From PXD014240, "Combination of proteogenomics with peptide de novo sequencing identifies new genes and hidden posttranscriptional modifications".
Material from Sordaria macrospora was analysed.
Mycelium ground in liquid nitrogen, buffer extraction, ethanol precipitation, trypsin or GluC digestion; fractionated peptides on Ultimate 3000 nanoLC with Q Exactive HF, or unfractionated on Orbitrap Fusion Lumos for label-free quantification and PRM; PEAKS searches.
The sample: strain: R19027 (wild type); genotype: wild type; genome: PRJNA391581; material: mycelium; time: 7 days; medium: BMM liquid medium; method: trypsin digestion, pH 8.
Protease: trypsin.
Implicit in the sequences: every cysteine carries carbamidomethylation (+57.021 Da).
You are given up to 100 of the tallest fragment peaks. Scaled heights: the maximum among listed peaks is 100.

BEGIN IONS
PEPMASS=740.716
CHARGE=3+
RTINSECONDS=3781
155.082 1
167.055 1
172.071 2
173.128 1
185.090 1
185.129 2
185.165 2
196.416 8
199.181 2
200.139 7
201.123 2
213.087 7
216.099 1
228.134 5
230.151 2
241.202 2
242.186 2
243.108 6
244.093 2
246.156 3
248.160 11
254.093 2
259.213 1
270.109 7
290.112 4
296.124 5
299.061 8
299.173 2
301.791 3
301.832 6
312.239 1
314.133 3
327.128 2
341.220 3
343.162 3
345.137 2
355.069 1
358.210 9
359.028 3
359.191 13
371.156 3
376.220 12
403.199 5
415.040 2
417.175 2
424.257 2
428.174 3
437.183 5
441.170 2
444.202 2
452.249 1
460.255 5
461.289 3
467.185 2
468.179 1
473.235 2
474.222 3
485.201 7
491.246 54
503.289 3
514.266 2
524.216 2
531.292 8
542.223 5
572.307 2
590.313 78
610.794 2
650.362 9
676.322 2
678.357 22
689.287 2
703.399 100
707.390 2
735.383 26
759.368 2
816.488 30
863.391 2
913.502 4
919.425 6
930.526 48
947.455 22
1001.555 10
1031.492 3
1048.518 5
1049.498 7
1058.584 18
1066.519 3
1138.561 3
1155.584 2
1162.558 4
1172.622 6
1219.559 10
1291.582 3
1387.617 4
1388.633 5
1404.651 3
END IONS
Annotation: 248.160 y2 | 376.220 y3 | 491.246 y4 | 590.313 y5 | 703.399 y6 | 816.488 y7 | 930.526 y8 | 1001.555 y9 | 1058.584 y10 | 1172.622 y11 | 242.186 b2 | 460.255 b3 | 531.292 b4 | 678.357 b5 | 735.383 b6 | 947.455 b8 | 1048.518 b9 | 1162.558 b10 | 1219.559 b11 | 1404.651 b13 | 759.368 b14(2+) | 230.151 y2-H2O | 358.210 y3-H2O | 359.191 y3-NH3 | 473.235 y4-H2O | 474.222 y4-NH3 | 572.307 y5-H2O | 913.502 y8-NH3 | 1155.584 y11-NH3 | 514.266 b4-NH3 | 1031.492 b9-NH3 | 1387.617 b13-NH3 | 650.362 a5 | 707.390 a6 | 155.082 GP internal | 172.071 NG internal | 185.090 PD-CO internal | 200.139 NL-CO internal | 213.087 PD internal | 216.099 TN internal | 228.134 NL internal | 243.108 NGA internal | 244.093 DQ internal | 270.109 GPD internal | 290.112 W[Dioxidation]A internal | 296.124 PDT-H2O internal | 299.173 ANL internal | 314.133 PDT internal | 341.220 NLL internal | 343.162 VDQ internal | 371.156 GPDT internal | 403.199 IW[Dioxidation]A internal | 417.175 FGPD internal | 428.174 PDTN internal | 437.183 W[Dioxidation]AF internal | 485.201 PDTNG internal
Candidate sequences:
  KIW[Dioxidation]AFGPDTNGANLLVDQTK (probable, 90%)
PTMs: dioxidation on W3; Molecular formula: C99H154N26O32; Bonds covered: 16 of 19; From protein: Elongation factor 2 (SMACR_00852, A0A8S9A7J5); Protein's organism: Sordaria macrospora; Residues whose order the peaks leave open: K1-I2, P7-D8, T19-K20